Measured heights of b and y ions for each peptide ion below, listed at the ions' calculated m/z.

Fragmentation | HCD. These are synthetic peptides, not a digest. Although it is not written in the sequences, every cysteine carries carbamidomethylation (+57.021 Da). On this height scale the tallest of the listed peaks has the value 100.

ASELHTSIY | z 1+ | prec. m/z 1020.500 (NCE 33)
159.076	4	b2
288.119	25	b3
295.165	3	y2
401.203	11	b4
538.262	100	b5
620.304	41	y5
639.310	78	b6
726.342	38	b7
733.388	8	y6
839.426	16	b8
949.463	3	y8

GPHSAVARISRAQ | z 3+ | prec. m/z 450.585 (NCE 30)
147.076	4	y1
155.081	7	b2
218.114	1	y2
292.140	10	b3
379.172	1	b4
388.712	1	b8++
401.238	2	y7++
445.254	8	b9++
450.772	6	y8++
461.247	4	y4
486.291	20	y9++
529.807	100	y10++
549.278	1	b6
574.331	4	y5
598.336	68	y11++

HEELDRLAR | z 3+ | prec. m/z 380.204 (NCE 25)
175.119	6	y1
246.156	4	y2
258.174	23	y4++
267.109	10	b2
359.240	6	y3
372.230	12	y6++
390.685	4	b6++
396.151	4	b3
436.751	33	y7++
447.227	2	b7++
482.746	4	b8++
501.272	100	y8++
509.235	2	b4
624.262	5	b5

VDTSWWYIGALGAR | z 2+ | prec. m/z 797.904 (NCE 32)
175.119	10	y1
215.103	17	b2
246.156	2	y2
303.178	11	y3
316.150	7	b3
403.182	3	b4
416.262	8	y4
487.299	9	y5
544.320	55	y6
589.262	4	b5
657.404	48	y7
775.341	2	b6
820.468	91	y8
1006.547	100	y9
1192.626	28	y10
1279.658	13	y11
1380.706	5	y12
1495.733	2	y13

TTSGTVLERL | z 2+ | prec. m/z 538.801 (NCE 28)
203.103	31	b2
288.203	4	y2
347.156	2	b4
417.246	9	y3
448.204	1	b5
488.277	2	y9++
530.330	26	y4
629.398	20	y5
730.446	12	y6
787.467	26	y7
874.499	100	y8
975.547	3	y9

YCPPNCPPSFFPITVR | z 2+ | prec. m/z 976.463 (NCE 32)
175.119	2	y1
324.101	4	b2
580.827	7	y10++
585.372	4	y5
732.440	2	y6
766.390	5	y13++
792.280	2	b6
814.916	100	y14++
1063.594	5	y9
1160.646	22	y10
1320.677	3	y11
1434.720	2	y12
1531.773	4	y13
1628.825	4	y14

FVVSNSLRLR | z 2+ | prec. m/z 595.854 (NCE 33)
175.119	53	y1
247.144	100	b2
288.203	10	y2
322.714	3	y5++
346.213	11	b3
379.735	4	y6++
423.251	12	y7++
433.245	3	b4
444.304	2	y3
472.785	50	y8++
522.320	24	y9++
557.388	4	y4
634.320	1	b6
644.420	7	y5
758.463	8	y6
845.495	28	y7
903.505	14	b8
944.564	27	y8
1016.589	12	b9
1043.632	2	y9

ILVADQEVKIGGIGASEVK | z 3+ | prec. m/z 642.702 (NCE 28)
147.113	2	y1
227.175	36	b2
246.181	4	y2
326.244	5	b3
462.256	1	y4
529.814	2	y11++
579.348	2	y12++
590.314	7	y6
643.869	2	y13++
707.899	7	y14++
760.420	4	y8
765.412	16	y15++
800.931	44	y16++
817.441	12	y9
850.465	100	y17++
868.477	2	b8
907.007	17	y18++
930.525	6	y10
1058.620	3	y11
1157.689	2	y12

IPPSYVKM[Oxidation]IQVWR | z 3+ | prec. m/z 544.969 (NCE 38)
175.119	56	y1
211.144	39	b2
361.198	42	y2
460.267	55	y3
466.749	3	b8++
488.773	25	y7++
538.308	17	y8++
588.325	100	y4
619.839	17	y9++
636.855	4	b11++
663.355	36	y10++
701.409	92	y5
711.882	53	y11++
760.408	9	y12++
785.456	45	b7
848.445	44	y6
976.540	42	y7
1075.608	13	y8
1238.671	5	y9
1325.703	5	y10

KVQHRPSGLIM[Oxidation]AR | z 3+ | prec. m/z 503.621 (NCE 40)
175.119	57	y1
228.171	13	b2
246.156	17	y2
356.229	7	b3
393.191	7	y3
445.751	3	b8++
493.288	10	b4
502.293	13	b9++
506.276	10	y4
508.787	17	y9++
558.835	7	b10++
577.317	47	y10++
632.353	23	b11++
641.346	100	y11++
649.389	7	b5
676.381	7	y6
690.880	67	y12++
763.413	7	y7
860.466	23	y8
890.495	3	b8

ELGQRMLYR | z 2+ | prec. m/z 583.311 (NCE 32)
175.119	62	y1
243.134	14	b2
338.182	16	y2
369.708	3	y5++
451.266	10	y3
462.248	11	y7++
518.790	100	y8++
582.307	22	y4
584.315	6	b5
715.356	5	b6
828.440	15	b7
991.503	30	b8